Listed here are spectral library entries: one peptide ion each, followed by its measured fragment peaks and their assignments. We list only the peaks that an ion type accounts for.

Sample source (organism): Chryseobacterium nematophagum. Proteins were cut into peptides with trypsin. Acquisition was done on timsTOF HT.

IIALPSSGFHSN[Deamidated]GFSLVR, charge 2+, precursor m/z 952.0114
298.213 11 b3
383.301 3 a4
411.296 2 b4
678.400 2 y6
793.409 2 y7
803.409 5 y15++
880.451 2 y8
1017.504 2 y9
1164.575 1 y10
1221.597 3 y11
1308.626 3 y12
1395.658 1 y13
1492.720 42 y14
1676.845 9 y16
1789.916 2 y17
1903.013 100 precursor
Estimated probability: 95%